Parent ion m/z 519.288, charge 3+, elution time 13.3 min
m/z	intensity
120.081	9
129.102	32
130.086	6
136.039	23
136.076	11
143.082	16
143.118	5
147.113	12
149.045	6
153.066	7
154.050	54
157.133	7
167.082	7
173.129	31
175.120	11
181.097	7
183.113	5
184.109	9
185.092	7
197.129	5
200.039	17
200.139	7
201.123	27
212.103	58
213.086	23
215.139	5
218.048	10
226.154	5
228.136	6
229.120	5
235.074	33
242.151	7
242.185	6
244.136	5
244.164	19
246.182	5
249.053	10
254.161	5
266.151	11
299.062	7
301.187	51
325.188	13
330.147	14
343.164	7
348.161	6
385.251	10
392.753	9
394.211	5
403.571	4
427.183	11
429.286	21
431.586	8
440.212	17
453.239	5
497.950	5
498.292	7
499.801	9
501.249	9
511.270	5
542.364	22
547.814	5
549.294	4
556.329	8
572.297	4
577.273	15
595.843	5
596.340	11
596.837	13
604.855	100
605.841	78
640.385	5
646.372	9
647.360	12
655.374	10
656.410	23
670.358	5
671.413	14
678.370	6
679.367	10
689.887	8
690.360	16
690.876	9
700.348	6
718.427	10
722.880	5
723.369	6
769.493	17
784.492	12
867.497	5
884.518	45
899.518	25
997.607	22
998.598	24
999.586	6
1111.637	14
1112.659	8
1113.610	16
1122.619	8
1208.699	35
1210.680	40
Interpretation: ISM[Oxidation]PNIDLNLKGPK - 99%
PTMs: oxidation on M3; Chemical formula: C68H118N18O21S; Theoretical neutral mass: 1554.8440 Da; Matched intensity: 43%; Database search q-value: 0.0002; Order not fixed by the main ion series: I1-S2
Fragment ions:
129.102 y1-H2O
130.086 y1-NH3
147.113 y1
173.129 a2
183.113 b2-H2O
201.123 b2
226.154 y2-H2O
244.164 y2
301.187 y3
325.188 int PNI
330.147 b3-H2O
343.164 int NID
348.161 b3
385.251 y7²⁺
403.571 y11³⁺
429.286 y4
440.212 int PNID
542.364 y5
547.814 y10-NH3²⁺
556.329 y10²⁺
595.843 y11-H2O²⁺
596.340 y11-NH3²⁺
596.837 y11-NH3²⁺ isotope
604.855 y11²⁺
646.372 y12-CH4SO²⁺
656.410 y6
678.370 y12²⁺
723.369 b7-CH4SO
769.493 y7
867.497 y8-NH3
884.518 y8
997.607 y9
1111.637 y10
1208.699 y11

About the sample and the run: Sample conditions: strain: H9c2. Cleavage enzyme: trypsin. The method of fragmentation was HCD.